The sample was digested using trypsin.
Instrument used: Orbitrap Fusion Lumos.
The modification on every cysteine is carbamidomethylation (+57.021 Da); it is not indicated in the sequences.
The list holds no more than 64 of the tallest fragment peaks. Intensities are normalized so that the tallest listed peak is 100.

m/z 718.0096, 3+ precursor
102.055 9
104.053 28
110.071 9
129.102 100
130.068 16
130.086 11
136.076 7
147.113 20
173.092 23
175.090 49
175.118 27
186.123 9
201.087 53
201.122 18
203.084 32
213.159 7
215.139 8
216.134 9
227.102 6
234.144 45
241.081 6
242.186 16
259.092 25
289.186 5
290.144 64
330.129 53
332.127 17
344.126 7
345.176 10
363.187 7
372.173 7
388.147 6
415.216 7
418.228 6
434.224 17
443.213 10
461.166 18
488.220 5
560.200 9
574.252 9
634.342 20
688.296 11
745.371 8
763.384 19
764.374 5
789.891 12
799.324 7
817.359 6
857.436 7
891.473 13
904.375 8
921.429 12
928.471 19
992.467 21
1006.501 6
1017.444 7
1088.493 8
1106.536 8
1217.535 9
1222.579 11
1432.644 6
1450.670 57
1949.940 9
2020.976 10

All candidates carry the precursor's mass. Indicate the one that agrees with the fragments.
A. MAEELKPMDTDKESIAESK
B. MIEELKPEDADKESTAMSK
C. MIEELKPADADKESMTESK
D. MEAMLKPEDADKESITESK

MAEELKPMDTDKESIAESK (A).

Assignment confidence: very high
Peaks accounted for:
  102.055 immonium E
  104.053 immonium M
  129.102 y1-H2O
  130.086 y1-NH3
  147.113 y1
  173.092 y3-H2O^2
  175.090 a2
  201.087 int(AE)
  201.122 int(SI)
  203.084 b2
  216.134 y2-H2O
  234.144 y2
  241.081 int(EE-H2O)
  242.186 int(LK)
  259.092 int(EE)
  330.129 int(AEE)
  332.127 b3
  344.126 int(PMD)
  345.176 y3-H2O
  363.187 y3
  372.173 int(EEL)
  434.224 y4
  443.213 int(AEEL)
  461.166 b4
  560.200 int(PMDTD)
  574.252 b5
  634.342 y6
  688.296 int(PMDTDK)
  745.371 y7-H2O
  763.384 y7
  789.891 y14^2
  891.473 y8
  1006.501 y9
  1222.579 y11
  1450.670 y13
  1949.940 y17
  2020.976 y18